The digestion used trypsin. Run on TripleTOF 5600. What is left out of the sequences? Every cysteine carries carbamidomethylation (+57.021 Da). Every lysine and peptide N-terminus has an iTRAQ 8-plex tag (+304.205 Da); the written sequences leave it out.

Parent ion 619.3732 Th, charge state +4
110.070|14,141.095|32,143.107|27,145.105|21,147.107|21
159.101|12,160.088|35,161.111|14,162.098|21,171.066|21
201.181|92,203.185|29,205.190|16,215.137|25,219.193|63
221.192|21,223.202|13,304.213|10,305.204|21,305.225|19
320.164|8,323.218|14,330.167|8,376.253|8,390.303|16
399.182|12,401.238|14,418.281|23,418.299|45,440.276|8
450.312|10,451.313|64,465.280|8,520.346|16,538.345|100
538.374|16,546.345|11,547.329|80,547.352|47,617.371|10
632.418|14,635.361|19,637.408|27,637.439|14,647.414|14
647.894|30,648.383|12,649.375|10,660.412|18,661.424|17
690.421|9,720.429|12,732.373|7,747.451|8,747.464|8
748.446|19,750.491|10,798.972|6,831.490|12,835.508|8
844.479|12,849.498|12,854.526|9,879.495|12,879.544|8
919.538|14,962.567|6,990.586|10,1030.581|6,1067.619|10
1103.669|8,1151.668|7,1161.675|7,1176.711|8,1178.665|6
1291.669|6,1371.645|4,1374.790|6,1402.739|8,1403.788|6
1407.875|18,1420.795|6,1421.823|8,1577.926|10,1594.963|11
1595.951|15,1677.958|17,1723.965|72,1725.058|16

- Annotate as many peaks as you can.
  y1 +K 451.313, y2 +S 538.345, y3 +V 637.408, y4 +L 750.491, y5 +E 879.544, y5++ 440.276, y7 +TS 1067.619, b1 +I 418.299, b2 +E 547.329, b3 +I 660.412, b4 +S 747.451, b6++ +DK 647.894, b7 +I 1407.875, b9 +TS 1595.951, b11++ +EL 919.538, y2-H2O 520.346, y9-H2O 1594.963, b5-H2O 844.479, b9-H2O 1577.926, a1 390.303, a3 632.418, internal-EIS 330.167, internal-SDK 635.361, internal-ISDK 748.446

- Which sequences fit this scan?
  1) IEISDKITSELVSK (secure, 99%)

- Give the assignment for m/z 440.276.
  m/z 440.276, ion y5++, the last 5 residues (ELVSK), charge 2+.

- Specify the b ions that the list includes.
  b1, b2, b3, b4, b6, b7, b9 and b11.

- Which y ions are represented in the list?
  y1, y2, y3, y4, y5 and y7.